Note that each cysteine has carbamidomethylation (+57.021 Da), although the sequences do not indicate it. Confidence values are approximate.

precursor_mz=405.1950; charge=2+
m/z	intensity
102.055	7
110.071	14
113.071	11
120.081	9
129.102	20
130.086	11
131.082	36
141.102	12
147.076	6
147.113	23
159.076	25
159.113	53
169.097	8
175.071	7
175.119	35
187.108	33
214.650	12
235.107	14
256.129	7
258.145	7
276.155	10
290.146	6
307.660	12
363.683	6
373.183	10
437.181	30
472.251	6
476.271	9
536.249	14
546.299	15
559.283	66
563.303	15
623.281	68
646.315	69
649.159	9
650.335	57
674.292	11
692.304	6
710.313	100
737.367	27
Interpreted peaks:
  147.076 int(SS-28)
  159.113 a2
  169.097 b2-18
  175.071 int(SS)
  175.119 y1
  187.108 b2
  256.129 b3-18
  290.146 y2
  373.183 y3-64
  437.181 y3
  472.251 y4-64
  536.249 y4
  559.283 y5-64
  623.281 y5
  646.315 y6-64
  692.304 y6-18
  710.313 y6
Sequence: VSSVM[Oxidation]DR (prob. 0.99)
Precursor error: +0.7 ppm | Explained intensity: 59% | Bond coverage: 6 of 6 | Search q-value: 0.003 | Source protein: Charged multivesicular body protein 1a (CHMP1A, Q9HD42) | Position in protein: 108-114 | Protein's organism: Homo sapiens

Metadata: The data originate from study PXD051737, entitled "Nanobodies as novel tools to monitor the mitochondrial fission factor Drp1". Material from Homo sapiens was analysed. Recorded for this sample: strain: U2OS; material: cell lysate pull-down (bound fraction); extract: nanotrap immunoprecipitation. The proteins underwent trypsin digestion. The mass spectrometer was Q Exactive HF. Processing: isotope clusters collapsed and converted to charge 1; other peaks left as measured.